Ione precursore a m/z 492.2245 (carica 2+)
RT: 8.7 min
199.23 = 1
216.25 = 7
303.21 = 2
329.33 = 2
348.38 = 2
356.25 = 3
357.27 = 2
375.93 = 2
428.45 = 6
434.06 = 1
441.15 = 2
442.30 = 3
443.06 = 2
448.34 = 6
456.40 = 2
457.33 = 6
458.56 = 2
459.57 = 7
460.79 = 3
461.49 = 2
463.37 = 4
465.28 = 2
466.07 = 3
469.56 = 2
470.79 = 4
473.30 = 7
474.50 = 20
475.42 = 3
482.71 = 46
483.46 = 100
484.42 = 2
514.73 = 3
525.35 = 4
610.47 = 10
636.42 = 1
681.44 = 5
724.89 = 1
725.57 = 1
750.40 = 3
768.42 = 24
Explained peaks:
- y3 +SNK, 348.38
- y4 +D, 463.37
- y5 +F, 610.47
- y6 +A, 681.44
- y7 +S, 768.42
- b2 +TN, 216.25
- b6, 636.42
- y7-H2O, 750.40
- b2-NH3, 199.23
- b4-H2O, 356.25
- parent-H2O++, 483.46
Candidate peptides: {"TNSAFDSNK": "99%"}
Molecular formula: C40H62N12O17
Calculated mass: 982.4356 Da
Precursor error: -1.2 ppm
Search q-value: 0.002
Precursor neutral mass: 982.434 Da
Peptide ends: one end was not made by the enzyme
Order not fixed by the main ion series: T1-N2, S7-K9

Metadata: This sample is of Magallana gigas origin. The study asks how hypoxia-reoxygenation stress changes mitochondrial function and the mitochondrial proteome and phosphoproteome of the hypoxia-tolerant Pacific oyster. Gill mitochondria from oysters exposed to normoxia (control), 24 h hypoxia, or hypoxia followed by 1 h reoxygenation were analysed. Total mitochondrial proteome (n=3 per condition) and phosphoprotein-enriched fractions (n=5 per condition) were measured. Sample details: material: gill mitochondria. The proteins had been digested by trypsin. Peptides were fragmented with CID. Low-resolution MS/MS; allow 0.5 m/z on fragment masses.